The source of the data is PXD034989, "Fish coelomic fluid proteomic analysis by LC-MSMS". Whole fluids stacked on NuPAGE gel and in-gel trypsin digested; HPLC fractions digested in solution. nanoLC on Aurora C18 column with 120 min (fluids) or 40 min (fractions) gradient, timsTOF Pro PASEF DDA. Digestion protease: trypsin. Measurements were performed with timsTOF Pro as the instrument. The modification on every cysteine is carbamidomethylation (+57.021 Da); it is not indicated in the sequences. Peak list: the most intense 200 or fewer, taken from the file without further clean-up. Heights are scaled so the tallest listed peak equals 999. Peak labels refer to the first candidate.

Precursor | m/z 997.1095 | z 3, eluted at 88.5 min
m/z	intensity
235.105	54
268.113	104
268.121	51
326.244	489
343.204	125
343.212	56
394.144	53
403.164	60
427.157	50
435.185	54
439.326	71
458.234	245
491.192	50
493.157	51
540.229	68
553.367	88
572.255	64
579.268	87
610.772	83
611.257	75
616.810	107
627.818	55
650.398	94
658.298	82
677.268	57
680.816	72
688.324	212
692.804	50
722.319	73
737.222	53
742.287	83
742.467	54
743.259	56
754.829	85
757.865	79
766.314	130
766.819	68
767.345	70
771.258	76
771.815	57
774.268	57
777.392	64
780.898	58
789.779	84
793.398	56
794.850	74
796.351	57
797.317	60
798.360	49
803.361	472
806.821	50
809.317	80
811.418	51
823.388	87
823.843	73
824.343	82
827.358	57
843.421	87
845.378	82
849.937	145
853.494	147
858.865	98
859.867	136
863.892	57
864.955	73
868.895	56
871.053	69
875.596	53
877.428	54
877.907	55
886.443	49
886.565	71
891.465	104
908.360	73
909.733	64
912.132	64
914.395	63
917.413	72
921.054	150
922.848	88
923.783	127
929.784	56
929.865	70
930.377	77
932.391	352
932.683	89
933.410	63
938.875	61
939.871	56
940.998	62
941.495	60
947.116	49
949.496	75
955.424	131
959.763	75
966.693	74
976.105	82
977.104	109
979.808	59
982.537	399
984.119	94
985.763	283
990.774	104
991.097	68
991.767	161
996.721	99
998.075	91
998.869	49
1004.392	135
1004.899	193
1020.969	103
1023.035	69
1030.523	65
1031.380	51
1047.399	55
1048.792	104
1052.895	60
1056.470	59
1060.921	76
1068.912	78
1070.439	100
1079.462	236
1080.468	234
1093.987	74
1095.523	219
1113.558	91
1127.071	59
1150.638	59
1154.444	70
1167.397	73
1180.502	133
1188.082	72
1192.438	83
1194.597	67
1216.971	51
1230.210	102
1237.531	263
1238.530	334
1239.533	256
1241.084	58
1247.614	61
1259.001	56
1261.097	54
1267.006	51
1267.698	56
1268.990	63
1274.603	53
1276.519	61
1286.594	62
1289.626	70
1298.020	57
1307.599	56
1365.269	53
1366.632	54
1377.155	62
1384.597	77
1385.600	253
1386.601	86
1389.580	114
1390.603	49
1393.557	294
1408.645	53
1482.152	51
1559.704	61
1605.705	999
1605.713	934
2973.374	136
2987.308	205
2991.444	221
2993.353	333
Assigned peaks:
| m/z | ion |
|---|---|
| 343.204 | y3 |
| 458.234 | y4 |
| 688.324 | y6 |
| 803.361 | y7 |
| 932.391 | y8 |
| 1079.462 | y9 |
| 540.229 | y9²⁺ |
| 1180.502 | y10 |
| 1237.531 | y11 |
| 1384.597 | y12 |
| 692.804 | y12²⁺ |
| 766.314 | y13²⁺ |
| 858.865 | y15²⁺ |
| 938.875 | y16²⁺ |
| 1004.392 | y17²⁺ |
| 1068.912 | y18²⁺ |
| 326.244 | b3 |
| 439.326 | b4 |
| 553.367 | b5 |
| 853.494 | b7 |
| 982.537 | b8 |
| 1113.558 | b9 |
| 1605.713 | b13 |
| 914.395 | y8-H2O |
| 929.865 | y16-H2O²⁺ |
| 1267.006 | y21-H2O²⁺ |
| 650.398 | b6-NH3 |
| 435.185 | internal GTFE |
| 766.819 | y13²⁺ isotope |
| 1004.899 | y17²⁺ isotope |
| 1080.468 | y9 isotope |
| 1238.530 | y11 isotope |
| 1239.533 | y11 2nd isotope |
Interpretation: VIILNNWEMCANM(ox)FGTFEDTEDPAR
Confidence: very likely, 85%
Next best: VIILNNWEM(ox)CANMFGTFEDTEDPAR, long shot, 15%
The doubt is over which residue is modified.
Chemical formula: C129H193N33O43S3 | Mass error: -0.9 ppm | Matched intensity: 34% | Backbone bonds with an ion: 17 of 24 | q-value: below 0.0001 | Precursor neutral mass: 2988.307 Da | Order taken from the database: V1-I3, N6-W7, A11-N12, T20-E21, P23-R25